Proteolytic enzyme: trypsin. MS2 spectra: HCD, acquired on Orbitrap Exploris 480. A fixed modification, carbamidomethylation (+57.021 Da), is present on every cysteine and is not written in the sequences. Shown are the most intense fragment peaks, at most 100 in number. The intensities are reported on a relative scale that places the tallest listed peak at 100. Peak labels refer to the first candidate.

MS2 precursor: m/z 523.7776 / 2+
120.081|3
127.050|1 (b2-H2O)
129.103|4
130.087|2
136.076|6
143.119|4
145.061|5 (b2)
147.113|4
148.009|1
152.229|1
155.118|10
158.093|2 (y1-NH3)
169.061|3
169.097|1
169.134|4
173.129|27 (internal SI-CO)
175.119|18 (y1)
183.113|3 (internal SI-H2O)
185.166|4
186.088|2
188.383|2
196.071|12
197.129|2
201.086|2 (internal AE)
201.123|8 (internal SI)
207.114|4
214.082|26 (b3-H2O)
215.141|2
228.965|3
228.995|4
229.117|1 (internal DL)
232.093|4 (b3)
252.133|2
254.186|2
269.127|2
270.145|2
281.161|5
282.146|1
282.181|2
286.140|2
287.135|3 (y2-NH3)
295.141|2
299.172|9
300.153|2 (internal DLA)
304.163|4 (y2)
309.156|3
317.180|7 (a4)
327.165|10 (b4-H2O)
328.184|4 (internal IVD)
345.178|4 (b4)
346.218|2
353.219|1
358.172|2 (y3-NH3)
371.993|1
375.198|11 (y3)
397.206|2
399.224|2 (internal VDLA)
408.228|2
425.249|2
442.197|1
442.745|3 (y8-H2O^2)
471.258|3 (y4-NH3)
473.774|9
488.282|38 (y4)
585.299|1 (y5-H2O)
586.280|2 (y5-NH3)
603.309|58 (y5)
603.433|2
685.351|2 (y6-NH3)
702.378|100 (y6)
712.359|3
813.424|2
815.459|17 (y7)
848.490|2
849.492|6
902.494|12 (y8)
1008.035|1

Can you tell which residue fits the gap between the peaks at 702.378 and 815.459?
For a gap of 113.081, the match is leucine or isoleucine (L/I), with residue mass 113.084.

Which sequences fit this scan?
1) GSSIVDLAER, probability 99%

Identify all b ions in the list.
b2, b3 and b4.